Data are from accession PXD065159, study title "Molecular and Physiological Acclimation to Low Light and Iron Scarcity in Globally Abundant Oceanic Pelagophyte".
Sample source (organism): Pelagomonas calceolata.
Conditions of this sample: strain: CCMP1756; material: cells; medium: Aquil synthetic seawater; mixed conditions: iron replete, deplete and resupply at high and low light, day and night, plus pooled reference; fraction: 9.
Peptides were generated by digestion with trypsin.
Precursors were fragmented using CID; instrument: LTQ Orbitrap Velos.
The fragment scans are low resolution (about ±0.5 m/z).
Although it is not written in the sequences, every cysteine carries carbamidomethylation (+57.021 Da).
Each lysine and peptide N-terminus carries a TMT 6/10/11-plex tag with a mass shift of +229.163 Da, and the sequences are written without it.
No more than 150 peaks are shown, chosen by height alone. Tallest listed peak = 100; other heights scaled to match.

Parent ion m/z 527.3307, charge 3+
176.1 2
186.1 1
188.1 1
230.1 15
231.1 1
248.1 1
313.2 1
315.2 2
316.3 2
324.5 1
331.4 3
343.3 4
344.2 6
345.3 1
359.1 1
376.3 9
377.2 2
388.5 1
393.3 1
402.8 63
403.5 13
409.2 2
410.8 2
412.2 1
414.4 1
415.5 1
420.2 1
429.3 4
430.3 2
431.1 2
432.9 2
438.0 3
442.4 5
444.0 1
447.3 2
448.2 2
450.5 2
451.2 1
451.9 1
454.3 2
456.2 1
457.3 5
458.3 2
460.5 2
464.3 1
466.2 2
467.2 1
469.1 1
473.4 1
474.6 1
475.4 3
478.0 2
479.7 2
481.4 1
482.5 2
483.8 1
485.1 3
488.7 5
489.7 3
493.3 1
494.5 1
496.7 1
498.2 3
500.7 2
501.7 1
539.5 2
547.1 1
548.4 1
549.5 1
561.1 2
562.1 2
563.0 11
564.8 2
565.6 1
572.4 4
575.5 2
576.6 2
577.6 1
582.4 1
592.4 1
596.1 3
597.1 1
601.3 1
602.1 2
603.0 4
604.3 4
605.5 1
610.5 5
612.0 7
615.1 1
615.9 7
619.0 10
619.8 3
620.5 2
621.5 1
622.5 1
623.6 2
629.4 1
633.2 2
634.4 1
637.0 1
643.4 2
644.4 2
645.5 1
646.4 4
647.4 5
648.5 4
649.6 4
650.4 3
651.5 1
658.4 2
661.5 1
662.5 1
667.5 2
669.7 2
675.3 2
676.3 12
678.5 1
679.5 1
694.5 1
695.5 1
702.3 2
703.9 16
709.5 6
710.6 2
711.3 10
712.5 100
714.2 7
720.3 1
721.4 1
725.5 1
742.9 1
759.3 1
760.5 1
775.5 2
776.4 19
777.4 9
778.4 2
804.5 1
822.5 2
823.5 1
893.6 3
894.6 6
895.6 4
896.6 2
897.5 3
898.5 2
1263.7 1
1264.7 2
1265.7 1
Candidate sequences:
1) NLFGDAKK | firm, 99%
Calculated monoisotopic mass: 1578.9702 Da | Intensity explained: 24% | Bond coverage: 6 of 7 | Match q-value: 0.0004 | Precursor neutral mass: 1578.970 Da
Matched peaks: y3(2+) 402.8; b5 776.4; y7(2+) 619.0; b5 iso1 777.4; y1 376.3; b1 344.2; b2 457.3; a2 429.3; b3 604.3; b7(2+) 603.0; b4(2+) 331.4; y1 iso1 377.2; b2 iso1 458.3; b3 iso1 605.5